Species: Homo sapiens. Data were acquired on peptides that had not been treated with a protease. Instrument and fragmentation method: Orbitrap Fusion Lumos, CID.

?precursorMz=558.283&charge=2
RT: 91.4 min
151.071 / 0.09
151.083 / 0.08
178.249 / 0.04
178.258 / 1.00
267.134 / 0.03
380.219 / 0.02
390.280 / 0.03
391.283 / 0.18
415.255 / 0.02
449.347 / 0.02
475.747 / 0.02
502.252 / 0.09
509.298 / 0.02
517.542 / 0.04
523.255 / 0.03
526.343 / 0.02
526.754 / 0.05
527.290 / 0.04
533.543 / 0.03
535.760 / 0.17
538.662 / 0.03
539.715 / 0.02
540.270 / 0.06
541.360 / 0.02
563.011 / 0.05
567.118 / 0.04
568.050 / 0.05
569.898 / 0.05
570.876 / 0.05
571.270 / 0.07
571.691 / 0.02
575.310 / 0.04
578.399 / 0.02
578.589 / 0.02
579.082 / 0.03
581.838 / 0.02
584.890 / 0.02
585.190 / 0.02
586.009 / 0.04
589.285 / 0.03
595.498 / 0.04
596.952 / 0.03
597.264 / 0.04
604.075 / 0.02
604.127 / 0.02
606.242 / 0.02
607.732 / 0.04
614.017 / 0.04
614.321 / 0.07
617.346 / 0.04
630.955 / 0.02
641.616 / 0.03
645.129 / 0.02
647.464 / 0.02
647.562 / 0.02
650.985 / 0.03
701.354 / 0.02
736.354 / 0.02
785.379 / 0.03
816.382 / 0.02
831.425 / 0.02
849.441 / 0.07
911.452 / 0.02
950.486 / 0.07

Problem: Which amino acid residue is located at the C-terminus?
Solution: F = phenylalanine.

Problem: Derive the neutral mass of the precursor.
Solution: 1114.551 Da, obtained as 2 × (m/z − 1.00728).

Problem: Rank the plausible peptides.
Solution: SVLDSSFLTF, probability 0.99

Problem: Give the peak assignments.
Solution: {"267.134": "y2+", "380.219": "y3+", "502.252": "b5+", "527.290": "y4+", "571.270": "b6-H2O+", "589.285": "b6+", "614.321": "y5+", "701.354": "y6+", "736.354": "b7+", "816.382": "y7+", "831.425": "b8-H2O+", "849.441": "b8+", "911.452": "y8-H2O+", "950.486": "b9+"}

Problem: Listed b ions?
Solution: b5, b6, b7, b8 and b9.

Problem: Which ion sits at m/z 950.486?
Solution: m/z 950.486 corresponds to b9+, i.e. the first 9 residues (SVLDSSFLT), charge 1+.